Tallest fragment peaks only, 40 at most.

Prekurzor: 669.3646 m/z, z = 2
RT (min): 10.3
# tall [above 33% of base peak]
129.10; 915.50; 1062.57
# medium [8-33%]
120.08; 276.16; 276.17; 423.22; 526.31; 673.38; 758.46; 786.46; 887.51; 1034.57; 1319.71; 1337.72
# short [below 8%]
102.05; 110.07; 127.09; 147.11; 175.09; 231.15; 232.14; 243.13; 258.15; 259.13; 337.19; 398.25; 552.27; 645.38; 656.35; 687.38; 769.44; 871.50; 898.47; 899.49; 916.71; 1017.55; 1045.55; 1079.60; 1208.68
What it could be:
1. RLQQFLEFKE (firm, 99%)
Precursor error: +0.5 ppm
Intensity explained: 77%
Bonds covered: 6 of 9
Precursor neutral mass: 1336.715 Da
Order taken from the database: R1-Q3, K9-E10
Fragment annotation: 102.05 immonium E, 120.08 immonium F, 243.13 int(LE), 258.15 y2-H2O, 259.13 y2-NH3, 276.16 y2, 276.17 int(FK), 337.19 b5^2, 398.25 b3, 423.22 y3, 526.31 b4, 552.27 y4, 645.38 a5, 656.35 b5-NH3, 673.38 b5, 758.46 a6, 769.44 b6-NH3, 786.46 b6, 887.51 a7, 898.47 b7-NH3, 915.50 b7, 1034.57 a8, 1045.55 b8-NH3, 1062.57 b8, 1337.72 p

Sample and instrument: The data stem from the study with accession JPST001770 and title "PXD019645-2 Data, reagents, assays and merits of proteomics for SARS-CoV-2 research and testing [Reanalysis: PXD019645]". Digestion of the proteins employed trypsin. Acquisition was done on Orbitrap Fusion Lumos.